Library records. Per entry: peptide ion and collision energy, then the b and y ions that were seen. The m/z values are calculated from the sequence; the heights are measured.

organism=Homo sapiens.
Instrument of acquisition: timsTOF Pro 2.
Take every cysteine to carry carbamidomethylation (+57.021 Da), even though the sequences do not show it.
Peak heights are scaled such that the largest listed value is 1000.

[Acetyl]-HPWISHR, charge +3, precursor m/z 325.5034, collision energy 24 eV
180.077, 43 <b(1)>
277.130, 213 <b(2)>
312.178, 469 <y(2)>
332.166, 583 <b(5)^2+>
512.294, 1000 <y(4)>
663.325, 308 <b(5)>
698.373, 659 <y(5)>

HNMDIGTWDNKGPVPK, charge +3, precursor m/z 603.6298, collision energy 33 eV
244.166, 712 <y(2)>
343.234, 242 <y(3)>
383.150, 343 <b(3)>
440.287, 318 <y(4)>
497.308, 551 <y(5)>
498.177, 631 <b(4)>
520.780, 365 <y(9)^2+>
571.304, 394 <y(10)^2+>
599.814, 563 <y(11)^2+>
611.261, 428 <b(5)>
625.403, 203 <y(6)>
668.282, 1000 <b(6)>
685.301, 352 <b(12)^2+>
733.828, 445 <b(13)^2+>
739.446, 437 <y(7)>
769.330, 42 <b(7)>
783.362, 441 <b(14)^2+>
854.473, 343 <y(8)>
955.409, 38 <b(8)>
1040.552, 259 <y(9)>
1070.436, 280 <b(9)>
1141.600, 254 <y(10)>
1184.479, 195 <b(10)>
1198.621, 339 <y(11)>

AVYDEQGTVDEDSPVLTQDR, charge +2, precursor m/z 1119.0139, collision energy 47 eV
290.146, 914 <y(2)>
418.204, 315 <y(3)>
449.203, 536 <b(4)>
519.252, 638 <y(4)>
578.246, 370 <b(5)>
632.336, 929 <y(5)>
706.304, 732 <b(6)>
763.326, 590 <b(7)>
828.457, 1000 <y(7)>
864.373, 622 <b(8)>
915.489, 520 <y(8)>
963.442, 339 <b(9)>
1030.516, 394 <y(9)>
1159.559, 346 <y(10)>
1274.586, 472 <y(11)>

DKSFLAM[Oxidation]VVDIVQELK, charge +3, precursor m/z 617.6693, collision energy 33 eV
130.602, 78 <y(2)^2+>
331.161, 783 <b(3)>
389.239, 87 <y(3)>
405.197, 574 <b(7)^2+>
478.230, 817 <b(4)>
517.298, 583 <y(4)>
591.314, 739 <b(5)>
616.366, 461 <y(5)>
662.351, 1000 <b(6)>
729.451, 696 <y(6)>
809.386, 330 <b(7)>
844.477, 539 <y(7)>
908.455, 931 <b(8)>
943.546, 530 <y(8)>
1007.523, 487 <b(9)>
1042.614, 469 <y(9)>
1122.550, 330 <b(10)>
1189.650, 78 <y(10)>

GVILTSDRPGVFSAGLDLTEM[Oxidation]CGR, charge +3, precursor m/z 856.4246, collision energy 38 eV
270.181, 516 <b(3)>
383.265, 703 <b(4)>
539.206, 135 <y(4)>
571.345, 387 <b(6)>
619.779, 652 <y(11)^2+>
663.295, 916 <y(12)^2+>
665.362, 606 <b(13)^2+>
668.249, 581 <y(5)>
686.372, 471 <b(7)>
700.880, 484 <b(14)^2+>
729.391, 639 <b(15)^2+>
769.297, 478 <y(6)>
785.933, 381 <b(16)^2+>
842.473, 374 <b(8)>
843.446, 658 <b(17)^2+>
863.400, 555 <y(16)^2+>
882.381, 852 <y(7)>
941.451, 123 <y(17)^2+>
997.408, 342 <y(8)>
998.964, 548 <y(18)^2+>
1015.034, 290 <b(20)^2+>
1042.480, 406 <y(19)^2+>
1088.551, 594 <b(21)^2+>
1093.004, 1000 <y(20)^2+>
1095.616, 213 <b(11)>
1149.546, 439 <y(21)^2+>
1167.513, 219 <y(10)>
1242.684, 406 <b(12)>
1325.582, 626 <y(12)>

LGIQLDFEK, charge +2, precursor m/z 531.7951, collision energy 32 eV
276.155, 224 <y(2)>
412.255, 201 <b(4)>
423.224, 308 <y(3)>
525.340, 260 <b(5)>
538.251, 308 <y(4)>
640.366, 198 <b(6)>
651.335, 464 <y(5)>
779.393, 714 <y(6)>
787.435, 104 <b(7)>
892.477, 477 <y(7)>
949.499, 1000 <y(8)>

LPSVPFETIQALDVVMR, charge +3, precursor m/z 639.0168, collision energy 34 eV
298.176, 258 <b(3)>
397.245, 476 <b(4)>
405.228, 609 <y(3)>
494.297, 516 <b(5)>
504.296, 849 <y(4)>
619.323, 795 <y(5)>
641.366, 276 <b(6)>
711.376, 476 <y(12)^2+>
732.407, 631 <y(6)>
759.903, 378 <y(13)^2+>
770.408, 333 <b(7)>
803.444, 1000 <y(7)>
809.437, 324 <y(14)^2+>
871.456, 489 <b(8)>
901.479, 44 <y(16)^2+>
931.503, 422 <y(8)>
984.540, 365 <b(9)>
1112.599, 262 <b(10)>
1145.635, 253 <y(10)>
1183.636, 173 <b(11)>
1411.747, 40 <b(13)>
1421.746, 40 <y(12)>
1510.815, 160 <b(14)>

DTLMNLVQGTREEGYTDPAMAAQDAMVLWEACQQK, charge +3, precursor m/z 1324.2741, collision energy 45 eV
403.230, 660 <y(3)>
461.206, 582 <b(4)>
563.261, 390 <y(4)>
575.249, 177 <b(5)>
634.298, 454 <y(5)>
688.333, 454 <b(6)>
763.340, 1000 <y(6)>
787.402, 901 <b(7)>
839.390, 638 <y(14)^2+>
915.460, 170 <b(8)>
949.420, 773 <y(7)>
962.441, 646 <b(17)^2+>
1010.968, 631 <b(18)^2+>
1024.474, 433 <y(18)^2+>
1046.486, 454 <b(19)^2+>
1062.504, 433 <y(8)>
1112.006, 426 <b(20)^2+>
1132.511, 950 <y(20)^2+>
1147.525, 646 <b(21)^2+>
1161.572, 397 <y(9)>
1183.044, 539 <b(22)^2+>
1242.553, 163 <y(22)^2+>
1247.073, 347 <b(23)^2+>
1292.613, 468 <y(10)>
1304.586, 411 <b(24)^2+>
1340.105, 326 <b(25)^2+>
1363.650, 142 <y(11)>
1405.625, 369 <b(26)^2+>
1455.159, 284 <b(27)^2+>
1478.677, 277 <y(12)>
1511.701, 553 <b(28)^2+>
1544.737, 567 <b(14)>
1592.710, 475 <y(28)^2+>
1604.741, 532 <b(29)^2+>
1606.735, 298 <y(13)>
1669.262, 468 <b(30)^2+>
1677.772, 156 <y(14)>